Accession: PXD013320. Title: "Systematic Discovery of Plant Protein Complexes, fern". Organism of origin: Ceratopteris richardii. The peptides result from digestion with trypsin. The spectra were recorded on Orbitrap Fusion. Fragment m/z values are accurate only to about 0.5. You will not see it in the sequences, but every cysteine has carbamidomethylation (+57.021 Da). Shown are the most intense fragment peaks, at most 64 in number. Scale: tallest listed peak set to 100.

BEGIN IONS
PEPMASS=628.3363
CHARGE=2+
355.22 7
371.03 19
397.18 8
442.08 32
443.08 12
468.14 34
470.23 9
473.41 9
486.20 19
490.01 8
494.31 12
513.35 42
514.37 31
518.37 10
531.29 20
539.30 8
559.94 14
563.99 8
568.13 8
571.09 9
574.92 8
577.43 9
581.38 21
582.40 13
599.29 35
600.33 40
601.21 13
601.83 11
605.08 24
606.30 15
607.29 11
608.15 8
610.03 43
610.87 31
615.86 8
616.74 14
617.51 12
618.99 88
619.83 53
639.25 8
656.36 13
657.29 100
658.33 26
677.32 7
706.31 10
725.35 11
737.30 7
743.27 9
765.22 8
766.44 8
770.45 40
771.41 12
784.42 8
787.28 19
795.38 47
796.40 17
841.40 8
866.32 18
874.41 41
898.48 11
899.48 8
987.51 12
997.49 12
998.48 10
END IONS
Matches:
- EVEGALGSPLQR (very strong, 99%)
Calculated monoisotopic mass: 1254.6568 Da; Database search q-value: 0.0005; Protein match: guanylate kinase (KP509_13G073700, A0A8T2TJX9); Taxon: Ceratopteris richardii; Observed mass: 1254.658 Da; Order taken from the database: V2-E3, P9-R12
Matched peaks:
y4	513.35
y5	600.33
y6	657.29
y7	770.45
y8	841.40
y9	898.48
y11^2	563.99
b5	486.20
b6	599.29
b7	656.36
b8	743.27
b4-H2O	397.18
b5-H2O	468.14
b6-H2O	581.38
b8-H2O	725.35
precursor-H2O^2	618.99
y5 isotope	601.21
y6 isotope	658.33
y7 isotope	771.41
y9 isotope	899.48